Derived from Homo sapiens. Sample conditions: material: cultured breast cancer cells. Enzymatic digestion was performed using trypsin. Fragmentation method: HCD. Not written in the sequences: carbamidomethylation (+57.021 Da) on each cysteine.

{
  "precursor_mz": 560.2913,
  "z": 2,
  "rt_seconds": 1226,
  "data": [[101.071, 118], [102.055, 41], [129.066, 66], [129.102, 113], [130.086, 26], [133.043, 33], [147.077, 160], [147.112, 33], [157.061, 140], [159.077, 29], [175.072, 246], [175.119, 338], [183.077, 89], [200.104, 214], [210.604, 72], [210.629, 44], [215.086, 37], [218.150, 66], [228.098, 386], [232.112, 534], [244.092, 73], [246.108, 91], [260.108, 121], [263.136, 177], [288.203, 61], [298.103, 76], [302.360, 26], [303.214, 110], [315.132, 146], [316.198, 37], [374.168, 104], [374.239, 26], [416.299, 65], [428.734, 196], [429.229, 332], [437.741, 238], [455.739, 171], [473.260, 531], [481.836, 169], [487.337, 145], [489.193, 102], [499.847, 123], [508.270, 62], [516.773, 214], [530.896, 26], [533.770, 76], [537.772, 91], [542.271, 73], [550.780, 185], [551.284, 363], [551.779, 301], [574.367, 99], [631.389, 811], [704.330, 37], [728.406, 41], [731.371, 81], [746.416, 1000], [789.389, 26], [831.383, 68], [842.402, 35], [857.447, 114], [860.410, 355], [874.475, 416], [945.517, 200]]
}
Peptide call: SSAQN(+0.98)GSALKR
Confidence: 0.99
Modified residues: deamidation on N5 | Elemental formula: C44H78N16O18 | Mass error: +0.0 ppm | Explained intensity: 70% | Backbone bonds with an ion: 10 of 10 | Protein's organism: Homo sapiens | Measured neutral mass: 1118.568 Da
Fragment ions: immonium Q = 101.071, a2 = 147.077, b2-H2O = 157.061, internal SA = 159.077, b2 = 175.072, y1 = 175.119, internal AQ = 200.104, b3-H2O = 228.098, internal QN(+0.98) = 244.092, b3 = 246.108, y2 = 303.214, internal AQN(+0.98) = 315.132, y6^2 = 316.198, b4 = 374.168, y3 = 416.299, y8-H2O^2 = 428.734, y8-NH3^2 = 429.229, y8^2 = 437.741, y9^2 = 473.260, y4 = 487.337, b5 = 489.193, y10^2 = 516.773, parent-H2O^2 = 551.284, parent-NH3^2 = 551.779, y5 = 574.367, y6 = 631.389, y7-H2O = 728.406, y7 = 746.416, y8-NH3 = 857.447, y8 = 874.475, y9 = 945.517